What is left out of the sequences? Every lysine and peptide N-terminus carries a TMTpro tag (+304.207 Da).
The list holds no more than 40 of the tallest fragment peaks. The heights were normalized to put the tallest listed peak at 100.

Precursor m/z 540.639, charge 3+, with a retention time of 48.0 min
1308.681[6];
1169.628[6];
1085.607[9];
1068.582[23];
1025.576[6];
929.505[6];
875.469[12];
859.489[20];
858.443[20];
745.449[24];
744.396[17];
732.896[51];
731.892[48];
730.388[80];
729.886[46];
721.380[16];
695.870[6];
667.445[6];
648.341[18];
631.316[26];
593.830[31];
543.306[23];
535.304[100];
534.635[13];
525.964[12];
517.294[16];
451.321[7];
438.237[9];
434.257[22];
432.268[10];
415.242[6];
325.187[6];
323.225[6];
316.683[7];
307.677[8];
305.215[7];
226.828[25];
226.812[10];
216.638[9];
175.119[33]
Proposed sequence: ETPLNLSETRR
Match probability: 99%
PTMs: only the fixed ones; Elemental formula: C62[13C]7H119N19[15N]2O23; Monoisotopic mass: 1618.8963 Da; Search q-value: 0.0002; Taxon: Bdellovibrio bacteriovorus; Measured neutral mass: 1618.895 Da
Peak labels:
  175.119 y1
  216.638 y3^2
  305.215 cleaved tag
  325.187 internal PLN
  415.242 y3-17
  432.268 y3
  434.257 b1
  438.237 y7^2
  517.294 b2-18
  534.635 precursor-18^3
  535.304 b2
  543.306 y9^2
  593.830 y10^2
  631.316 y5-17
  648.341 y5
  744.396 y6-17
  745.449 b4
  858.443 y7-17
  859.489 b5
  875.469 y7
  1068.582 y9-17
  1085.607 y9
  1169.628 y10-17

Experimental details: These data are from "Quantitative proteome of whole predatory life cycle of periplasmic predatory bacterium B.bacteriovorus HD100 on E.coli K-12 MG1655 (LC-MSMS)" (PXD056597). Organism: Bdellovibrio bacteriovorus HD100. The sample: strain: HD100 and K-12 MG1655; material: cell pellet; genotype: wild type; medium: Ca/HEPES buffer. Proteins were digested with trypsin. Run on Orbitrap Fusion Lumos.